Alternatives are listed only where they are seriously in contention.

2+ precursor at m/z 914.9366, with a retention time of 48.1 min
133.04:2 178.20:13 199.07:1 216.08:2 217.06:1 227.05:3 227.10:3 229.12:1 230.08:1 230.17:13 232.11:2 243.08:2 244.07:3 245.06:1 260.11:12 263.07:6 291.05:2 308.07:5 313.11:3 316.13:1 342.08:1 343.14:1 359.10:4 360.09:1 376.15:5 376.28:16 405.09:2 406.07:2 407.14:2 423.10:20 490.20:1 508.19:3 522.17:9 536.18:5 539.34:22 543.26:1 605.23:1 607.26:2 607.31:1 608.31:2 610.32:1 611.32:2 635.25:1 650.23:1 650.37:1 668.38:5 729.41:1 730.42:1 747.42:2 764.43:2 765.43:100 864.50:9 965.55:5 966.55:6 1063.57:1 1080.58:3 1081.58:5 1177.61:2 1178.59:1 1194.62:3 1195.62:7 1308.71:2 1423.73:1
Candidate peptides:
- VC(cam)M(ox)DLNDTVPEYK(tmt), probability 99%
Molecular formula: C75[13C]4H126N17[15N]O27S2
Calculated monoisotopic mass: 1827.8586 Da
Mass error: +0.0 ppm
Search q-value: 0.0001
Measured neutral mass: 1827.859 Da
Residues the ladder does not order: V1-C2
Peak annotations: 133.04 = imm C(cam) | 227.10 = int(PE) | 229.12 = int(DL) | 230.08 = int(ND) | 230.17 = cleaved tag | 232.11 = a2 | 260.11 = b2 | 263.07 = int(M(ox)D) | 308.07 = int(C(cam)M(ox)) | 343.14 = b3-CH4SO | 376.15 = int(M(ox)DL) | 376.28 = y1 | 407.14 = b3 | 423.10 = int(C(cam)M(ox)D) | 490.20 = int(M(ox)DLN) | 522.17 = b4 | 536.18 = int(C(cam)M(ox)DL) | 539.34 = y2 | 607.26 = a5 | 635.25 = b5 | 650.37 = y3-H2O | 668.38 = y3 | 747.42 = y4-H2O | 765.43 = y4 | 864.50 = y5 | 965.55 = y6 | 1080.58 = y7 | 1194.62 = y8

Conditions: The sample is from Mus musculus. Sample details: run type: fraction series; material: liver; genotype: Hlcs floxed; time: 24 h fasted; tmt mix: eGFP-injected control and iCre-injected Hlcs liver knockout; fraction: 8. Proteins were cut into peptides with trypsin. Fragmentation by HCD; spectra measured on Orbitrap Fusion Lumos.